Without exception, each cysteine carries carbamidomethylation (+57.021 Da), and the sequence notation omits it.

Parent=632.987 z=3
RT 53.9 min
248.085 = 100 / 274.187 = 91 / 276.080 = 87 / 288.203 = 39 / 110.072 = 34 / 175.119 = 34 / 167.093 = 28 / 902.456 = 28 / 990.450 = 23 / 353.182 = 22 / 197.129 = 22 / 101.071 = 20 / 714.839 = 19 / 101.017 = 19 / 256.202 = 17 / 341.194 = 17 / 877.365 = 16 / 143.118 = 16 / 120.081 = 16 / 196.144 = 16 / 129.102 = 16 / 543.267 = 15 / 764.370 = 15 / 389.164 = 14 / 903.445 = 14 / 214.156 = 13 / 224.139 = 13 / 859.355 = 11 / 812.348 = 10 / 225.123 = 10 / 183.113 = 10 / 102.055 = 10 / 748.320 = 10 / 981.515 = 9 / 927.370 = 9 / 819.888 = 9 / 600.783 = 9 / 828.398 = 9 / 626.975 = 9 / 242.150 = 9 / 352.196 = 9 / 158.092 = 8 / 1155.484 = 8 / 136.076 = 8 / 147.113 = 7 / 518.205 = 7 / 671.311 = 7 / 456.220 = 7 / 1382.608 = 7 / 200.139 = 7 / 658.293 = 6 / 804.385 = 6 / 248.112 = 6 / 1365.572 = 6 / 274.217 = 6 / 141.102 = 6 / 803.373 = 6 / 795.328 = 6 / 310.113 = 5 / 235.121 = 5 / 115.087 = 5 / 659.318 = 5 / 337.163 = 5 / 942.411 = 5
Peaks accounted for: y2 at 274.19, y1 at 175.12, b3-NH3 at 353.18, a1 at 101.07, y12++ at 714.84, y9++ at 543.27, y13++ at 764.37, a2 at 214.16, b2-H2O at 224.14, b2-NH3 at 225.12, imm. E at 102.06, y14-NH3++ at 819.89, y10++ at 600.78, y14++ at 828.40, parent-H2O+++ at 626.98, b2 at 242.15, b3-H2O at 352.20, y1-NH3 at 158.09, y11++ at 658.29, b14-H2O++ at 803.37
Sequences that fit: {"QLQVLDDQGPEREDVR": "confident, 99%"}
Modifications: none
Theoretical neutral mass: 1895.9337 Da
Matched intensity: 32%

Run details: Organisms in this study: Escherichia coli and Homo sapiens. UV crosslinking of cells, OOPS interface enrichment of RNA-protein complexes, RNase release of proteins, tryptic digestion; nanoLC C18 50 cm, data-dependent top-20 HCD on Q Exactive (HEK293) or Orbitrap Lumos. Experimental condition: strain: HEK-293; material: cells; method: Q Exactive, data-dependent HCD, unlabeled. Proteins were digested with trypsin. Acquired with HCD fragmentation.